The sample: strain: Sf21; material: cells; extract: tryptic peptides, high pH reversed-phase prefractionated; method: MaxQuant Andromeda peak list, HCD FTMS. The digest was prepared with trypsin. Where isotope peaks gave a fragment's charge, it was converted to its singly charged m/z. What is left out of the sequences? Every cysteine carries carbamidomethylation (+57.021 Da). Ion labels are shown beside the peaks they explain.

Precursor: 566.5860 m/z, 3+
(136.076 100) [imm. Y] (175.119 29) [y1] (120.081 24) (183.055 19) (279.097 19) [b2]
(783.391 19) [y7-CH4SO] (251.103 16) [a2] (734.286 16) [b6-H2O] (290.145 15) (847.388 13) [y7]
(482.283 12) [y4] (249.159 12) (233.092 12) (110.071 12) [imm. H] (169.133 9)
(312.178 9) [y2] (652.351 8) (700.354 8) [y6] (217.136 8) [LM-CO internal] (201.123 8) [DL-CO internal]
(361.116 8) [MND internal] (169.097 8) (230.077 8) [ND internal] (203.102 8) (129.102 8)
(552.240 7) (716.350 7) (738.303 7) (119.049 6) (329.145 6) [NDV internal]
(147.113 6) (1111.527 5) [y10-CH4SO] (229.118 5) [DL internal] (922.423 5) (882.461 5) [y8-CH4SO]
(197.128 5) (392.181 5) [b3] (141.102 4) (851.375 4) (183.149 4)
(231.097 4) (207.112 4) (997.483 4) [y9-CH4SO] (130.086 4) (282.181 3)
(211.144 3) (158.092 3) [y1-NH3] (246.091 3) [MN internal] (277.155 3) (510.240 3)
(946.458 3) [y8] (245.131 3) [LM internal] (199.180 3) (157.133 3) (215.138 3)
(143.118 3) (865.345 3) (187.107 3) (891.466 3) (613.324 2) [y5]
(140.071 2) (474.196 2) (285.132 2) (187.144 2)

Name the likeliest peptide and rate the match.
YDLMNDVM(+15.99)SMGIHR (very likely, 90%); alternatively YDLMNDVMSM(+15.99)GIHR (long shot, 5%)

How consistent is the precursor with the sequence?
Calculated m/z: 566.5863; error: -0.6 ppm.

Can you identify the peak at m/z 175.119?
m/z 175.119, ion y1, the last residue (R), charge 1+.

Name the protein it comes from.
2-methoxy-6-polyprenyl-1,4-benzoquinol methylase, mitochondrial (LOC118274460, A0A9R0DCN3, Spodoptera frugiperda), residues 78 to 91; the same sequence is also encoded elsewhere (other genes: 2).